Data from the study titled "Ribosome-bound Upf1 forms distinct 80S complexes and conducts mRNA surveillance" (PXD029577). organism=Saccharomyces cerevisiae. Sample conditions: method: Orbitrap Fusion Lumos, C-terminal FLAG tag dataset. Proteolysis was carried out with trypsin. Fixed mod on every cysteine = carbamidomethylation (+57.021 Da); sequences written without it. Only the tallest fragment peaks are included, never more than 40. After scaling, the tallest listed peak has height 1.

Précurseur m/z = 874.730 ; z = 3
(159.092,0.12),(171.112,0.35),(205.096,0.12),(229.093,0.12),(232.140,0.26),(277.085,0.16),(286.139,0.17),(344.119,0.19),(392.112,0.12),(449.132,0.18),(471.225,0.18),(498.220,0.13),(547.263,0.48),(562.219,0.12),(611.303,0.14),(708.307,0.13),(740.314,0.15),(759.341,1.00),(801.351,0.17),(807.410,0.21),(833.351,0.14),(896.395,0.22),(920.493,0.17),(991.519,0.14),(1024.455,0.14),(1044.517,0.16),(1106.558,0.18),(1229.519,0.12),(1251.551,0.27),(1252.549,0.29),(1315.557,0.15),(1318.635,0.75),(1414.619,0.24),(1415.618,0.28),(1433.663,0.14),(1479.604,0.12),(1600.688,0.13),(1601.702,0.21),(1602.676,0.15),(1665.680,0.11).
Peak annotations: y2+ +GR (232.140), y4+ +WE (547.263), y6+ +PD (759.341), y7+ +H (896.395), y8+ +Q (1024.455), y11+ +SGM[Oxidation] (1315.557), b2+ +VA (171.112), y11-CH4SO+ (1251.551), y12-CH4SO+ (1414.619), y13-CH4SO+ (1600.688), b13-H2O+ (1433.663), internal IGD (286.139), internal DEM[Oxidation] (392.112), internal GDEM[Oxidation] (449.132), imm(W) (159.092), y11-CH4SO+ iso1 (1252.549), y12-CH4SO+ iso1 (1415.618), y13-CH4SO+ iso1 (1601.702)
Ranked matches:
* VAIGDEM[Oxidation]ILWYSGM[Oxidation]QHPDWEGR [90%]
Elemental formula: C116H168N30O36S2
Matched intensity: 55%
Bond coverage: 7 of 21
Protein's organism: Saccharomyces cerevisiae
Neutral mass: 2621.168 Da